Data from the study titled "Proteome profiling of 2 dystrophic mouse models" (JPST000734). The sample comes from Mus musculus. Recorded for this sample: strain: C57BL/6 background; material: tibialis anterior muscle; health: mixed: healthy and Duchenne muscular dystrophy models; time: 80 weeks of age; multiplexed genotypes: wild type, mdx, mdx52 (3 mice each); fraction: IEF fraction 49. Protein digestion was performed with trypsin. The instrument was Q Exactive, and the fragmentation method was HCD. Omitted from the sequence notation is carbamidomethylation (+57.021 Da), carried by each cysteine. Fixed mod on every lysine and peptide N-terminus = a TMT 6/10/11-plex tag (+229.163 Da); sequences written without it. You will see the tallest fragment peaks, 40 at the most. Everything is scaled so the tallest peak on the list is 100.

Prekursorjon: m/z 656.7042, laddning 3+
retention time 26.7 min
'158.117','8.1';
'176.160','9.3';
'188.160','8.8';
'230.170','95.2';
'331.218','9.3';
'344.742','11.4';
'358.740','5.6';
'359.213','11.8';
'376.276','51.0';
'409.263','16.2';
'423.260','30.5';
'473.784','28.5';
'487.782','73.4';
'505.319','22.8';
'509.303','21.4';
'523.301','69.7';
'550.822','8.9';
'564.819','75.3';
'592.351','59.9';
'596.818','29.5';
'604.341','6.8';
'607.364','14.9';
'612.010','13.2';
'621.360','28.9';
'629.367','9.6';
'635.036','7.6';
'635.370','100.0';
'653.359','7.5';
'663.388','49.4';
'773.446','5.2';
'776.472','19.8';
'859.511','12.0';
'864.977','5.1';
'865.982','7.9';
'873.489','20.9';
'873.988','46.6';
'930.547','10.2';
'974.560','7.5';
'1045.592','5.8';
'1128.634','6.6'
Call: EKEEAM(+15.99)LASEK - 99%
Elemental formula: C76[13C]12H149N16[15N]3O28S
Precursor mass error: +2.7 ppm
Intensity explained: 66%
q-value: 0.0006
Protein match: Smoothelin-like protein 1 (Smtnl1, Q99LM3)
Residues: 128-138
Neutral mass: 1967.091 Da
Residues the ladder does not order: none
Peak annotations:
376.28  y1
505.32  y2
592.35  y3
663.39  y4
776.47  y5
359.21  b1
358.74  b2²⁺
423.26  b3²⁺
974.56  b4
487.78  b4²⁺
1045.59  b5
523.30  b5²⁺
596.82  b6²⁺
653.36  b7²⁺
859.51  y6-CH4SO
930.55  y7-CH4SO
1128.63  b6-CH4SO
331.22  a1
635.37  prec-CH4SO³⁺
230.17  tag ion